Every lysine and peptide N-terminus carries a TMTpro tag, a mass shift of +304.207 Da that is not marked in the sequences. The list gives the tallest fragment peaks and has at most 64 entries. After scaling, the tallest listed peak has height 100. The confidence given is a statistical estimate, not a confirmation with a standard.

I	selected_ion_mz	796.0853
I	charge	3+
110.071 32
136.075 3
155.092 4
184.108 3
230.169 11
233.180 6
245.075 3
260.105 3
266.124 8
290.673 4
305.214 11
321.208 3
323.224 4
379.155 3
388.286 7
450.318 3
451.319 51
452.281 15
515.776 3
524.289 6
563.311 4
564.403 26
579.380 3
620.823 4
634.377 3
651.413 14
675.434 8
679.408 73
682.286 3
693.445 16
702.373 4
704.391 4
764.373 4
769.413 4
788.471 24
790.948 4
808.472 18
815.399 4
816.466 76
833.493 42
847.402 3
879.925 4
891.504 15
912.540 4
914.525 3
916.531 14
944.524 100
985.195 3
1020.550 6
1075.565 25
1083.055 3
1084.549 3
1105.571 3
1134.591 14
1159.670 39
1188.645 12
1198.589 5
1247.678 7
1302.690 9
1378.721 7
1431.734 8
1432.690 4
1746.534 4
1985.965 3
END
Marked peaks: {"451.32": "y1", "564.40": "y2", "693.45": "y3", "808.47": "y4", "1084.55": "y6", "1198.59": "y7", "452.28": "b1", "679.41": "b3", "816.47": "b4", "944.52": "b5", "1075.57": "b6", "1188.65": "b7", "1302.69": "b8", "1431.73": "b9", "847.40": "b11^2+", "675.43": "y3-H2O", "891.50": "y5-CH4SO", "1020.55": "y6-CH4SO", "1134.59": "y7-CH4SO", "1247.68": "y8-CH4SO", "1378.72": "y9-CH4SO", "563.31": "b2-NH3", "651.41": "a3", "788.47": "a4", "916.53": "a5", "245.08": "internal DE", "260.11": "internal QM", "266.12": "internal HQ", "110.07": "imm. H", "305.21": "intact tag"}
Proposed peptides:
* FQVHQMLNEM(ox)DELK (99%)
PTMs: oxidation on M10
Chemical formula: C92[13C]14H170N22[15N]4O31S2
Precursor error: +1.0 ppm
Intensity explained: 75%
Source protein: AMP deaminase 1 (Ampd1, Q3V1D3)
Species: Mus musculus

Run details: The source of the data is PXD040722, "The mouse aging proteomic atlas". Organism: Mus musculus. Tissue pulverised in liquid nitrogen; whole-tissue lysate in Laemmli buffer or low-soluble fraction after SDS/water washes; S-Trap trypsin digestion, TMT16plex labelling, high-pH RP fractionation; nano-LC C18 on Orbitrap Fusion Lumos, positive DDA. Conditions of this sample: strain: C57BL/6J; genotype: wild type; mixed in run: ages 6, 15, 24 and 30 months. Digest: trypsin. Acquisition was done on Orbitrap Fusion Lumos.